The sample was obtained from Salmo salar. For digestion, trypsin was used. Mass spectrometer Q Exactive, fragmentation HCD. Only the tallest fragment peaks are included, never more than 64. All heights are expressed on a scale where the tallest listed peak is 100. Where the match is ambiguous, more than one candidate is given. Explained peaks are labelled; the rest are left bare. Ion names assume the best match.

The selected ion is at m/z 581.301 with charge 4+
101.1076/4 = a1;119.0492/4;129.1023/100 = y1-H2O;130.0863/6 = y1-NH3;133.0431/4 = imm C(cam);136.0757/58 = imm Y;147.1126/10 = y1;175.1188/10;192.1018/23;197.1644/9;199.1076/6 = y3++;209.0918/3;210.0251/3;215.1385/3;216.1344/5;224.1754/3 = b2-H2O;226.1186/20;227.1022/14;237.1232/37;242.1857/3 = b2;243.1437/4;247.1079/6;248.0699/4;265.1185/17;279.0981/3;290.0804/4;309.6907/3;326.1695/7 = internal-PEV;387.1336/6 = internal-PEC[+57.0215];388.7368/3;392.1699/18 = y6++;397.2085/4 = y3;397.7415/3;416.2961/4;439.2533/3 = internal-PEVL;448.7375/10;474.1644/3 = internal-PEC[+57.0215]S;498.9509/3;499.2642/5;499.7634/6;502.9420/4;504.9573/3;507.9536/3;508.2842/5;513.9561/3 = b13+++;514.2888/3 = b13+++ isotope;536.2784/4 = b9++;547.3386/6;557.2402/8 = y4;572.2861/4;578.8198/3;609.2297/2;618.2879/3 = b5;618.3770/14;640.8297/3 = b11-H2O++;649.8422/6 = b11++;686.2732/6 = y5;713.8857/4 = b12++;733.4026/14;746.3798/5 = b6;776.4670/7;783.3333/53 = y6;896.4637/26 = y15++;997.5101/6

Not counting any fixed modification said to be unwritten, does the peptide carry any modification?
Yes, the following: carbamidomethylation on C4 and carbamidomethylation on C16.

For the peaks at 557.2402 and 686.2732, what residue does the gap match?
Observed 129.0330, residue mass 129.0426, matched to glutamate (E).

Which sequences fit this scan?
KIEC[+57.0215]SKPEVLNKLPEC[+57.0215]SYK (99%)